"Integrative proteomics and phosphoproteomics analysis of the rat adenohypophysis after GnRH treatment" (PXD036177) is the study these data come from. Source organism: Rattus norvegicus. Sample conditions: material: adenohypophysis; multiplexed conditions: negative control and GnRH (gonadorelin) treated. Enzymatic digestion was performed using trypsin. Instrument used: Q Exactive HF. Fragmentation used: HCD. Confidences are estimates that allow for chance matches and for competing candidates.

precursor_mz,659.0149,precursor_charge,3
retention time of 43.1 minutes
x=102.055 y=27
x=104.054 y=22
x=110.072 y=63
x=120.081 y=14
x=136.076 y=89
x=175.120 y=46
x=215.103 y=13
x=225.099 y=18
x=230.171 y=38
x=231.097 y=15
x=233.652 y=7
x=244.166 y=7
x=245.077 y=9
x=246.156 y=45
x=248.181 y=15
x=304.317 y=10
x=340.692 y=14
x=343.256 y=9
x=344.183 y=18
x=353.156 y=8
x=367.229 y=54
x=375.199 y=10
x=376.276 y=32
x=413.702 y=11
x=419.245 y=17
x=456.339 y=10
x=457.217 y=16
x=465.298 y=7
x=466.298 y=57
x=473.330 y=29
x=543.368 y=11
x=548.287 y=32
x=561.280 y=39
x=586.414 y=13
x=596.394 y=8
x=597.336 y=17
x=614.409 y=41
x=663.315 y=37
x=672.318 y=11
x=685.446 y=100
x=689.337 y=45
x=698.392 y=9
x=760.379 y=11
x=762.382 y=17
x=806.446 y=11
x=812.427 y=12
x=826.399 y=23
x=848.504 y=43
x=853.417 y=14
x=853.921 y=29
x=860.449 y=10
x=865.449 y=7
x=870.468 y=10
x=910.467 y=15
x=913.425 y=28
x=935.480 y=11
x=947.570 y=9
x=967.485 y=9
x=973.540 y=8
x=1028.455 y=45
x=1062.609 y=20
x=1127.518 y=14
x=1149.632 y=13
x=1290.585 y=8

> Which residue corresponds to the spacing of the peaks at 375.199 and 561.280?
Subtraction gives 186.081, which matches the residue mass of tryptophan (W) (186.079).

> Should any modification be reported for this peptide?
Yes. On the peptide: a TMT 6/10/11-plex tag on the N-terminus.

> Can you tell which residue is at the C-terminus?
Arginine, i.e. R.

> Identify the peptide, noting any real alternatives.
[TMT6plex]-LLSAAYVDSHQWEAR
Probability: 0.99

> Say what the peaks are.
immonium E (102.06), immonium H (110.07), immonium Y (136.08), y1 (175.12), internal-VD (215.10), internal-SH (225.10), whole tag (230.17), y2 (246.16), b1 (343.26), internal-SHQ (353.16), y3 (375.20), y6++ (413.70), b2 (456.34), y7++ (457.22), b3 (543.37), y4 (561.28), a4 (586.41), b4-H2O (596.39), b4 (614.41), y5-NH3 (672.32), b5 (685.45), y5 (689.34), y6 (826.40), b6 (848.50), b13++ (865.45), y7 (913.43), b7 (947.57), y8 (1028.46), b8 (1062.61), y9 (1127.52), b9 (1149.63), y10 (1290.59)

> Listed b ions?
b1, b2, b3, b4, b5, b6, b7, b8, b9 and b13.